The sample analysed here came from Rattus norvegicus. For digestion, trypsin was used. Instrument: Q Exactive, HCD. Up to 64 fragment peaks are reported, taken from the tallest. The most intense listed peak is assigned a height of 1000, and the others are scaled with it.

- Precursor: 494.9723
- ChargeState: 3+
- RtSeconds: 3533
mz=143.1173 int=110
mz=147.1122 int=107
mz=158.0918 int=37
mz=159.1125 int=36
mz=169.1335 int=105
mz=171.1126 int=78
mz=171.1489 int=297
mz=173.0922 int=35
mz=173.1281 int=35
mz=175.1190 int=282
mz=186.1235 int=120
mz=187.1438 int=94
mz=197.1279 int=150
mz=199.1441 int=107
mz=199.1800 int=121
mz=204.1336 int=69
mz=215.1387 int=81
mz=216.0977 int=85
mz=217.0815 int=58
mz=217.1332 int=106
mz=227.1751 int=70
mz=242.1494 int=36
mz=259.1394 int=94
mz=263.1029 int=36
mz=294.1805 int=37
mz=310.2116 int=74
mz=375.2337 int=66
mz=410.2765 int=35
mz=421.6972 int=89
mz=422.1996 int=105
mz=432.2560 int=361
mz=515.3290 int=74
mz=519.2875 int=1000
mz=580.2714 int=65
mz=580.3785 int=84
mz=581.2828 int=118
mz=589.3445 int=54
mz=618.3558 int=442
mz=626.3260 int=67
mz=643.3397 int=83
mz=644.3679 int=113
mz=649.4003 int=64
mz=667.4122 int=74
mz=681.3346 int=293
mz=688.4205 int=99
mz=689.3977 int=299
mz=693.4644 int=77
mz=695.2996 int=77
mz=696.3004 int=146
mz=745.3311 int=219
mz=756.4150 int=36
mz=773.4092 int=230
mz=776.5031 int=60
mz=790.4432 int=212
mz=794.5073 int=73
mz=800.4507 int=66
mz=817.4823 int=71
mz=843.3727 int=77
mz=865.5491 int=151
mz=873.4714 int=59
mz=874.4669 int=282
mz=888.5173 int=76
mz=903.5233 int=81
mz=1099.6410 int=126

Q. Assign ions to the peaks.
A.
mz,ion
143.1173,int(AV-28)
158.0918,y1-17
169.1335,int(PV-28)
171.1126,int(AV)
171.1489,a2
173.0922,int(TA)
175.1190,y1
186.1235,int(GK)
187.1438,int(LT-28)
197.1279,int(PV)
199.1441,b2
215.1387,int(LT)
259.1394,y2-17
310.2116,int(PVL)
375.2337,y3
432.2560,y4
519.2875,y5
580.3785,b6
618.3558,y6
689.3977,y7
693.4644,b7
773.4092,y8-17
776.5031,b8-18
790.4432,y8
794.5073,b8
865.5491,b9
903.5233,y9
1099.6410,y11

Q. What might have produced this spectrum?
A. VVGKPVLTAVSGVTR
Confidence: 99%
Lower-ranked matches: n/a

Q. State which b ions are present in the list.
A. b2, b6, b7, b8 and b9.

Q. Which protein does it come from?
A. C3H1-type domain-containing protein (Zc3h11a, A0ABK0LL44), residues 589 to 603; the same sequence is also encoded elsewhere (other genes: 1).

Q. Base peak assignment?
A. The peak at m/z 519.2875 is the ion y5, which here means the last 5 residues (SGVTR), charge 1+.

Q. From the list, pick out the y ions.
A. y1, y3, y4, y5, y6, y7, y8, y9 and y11.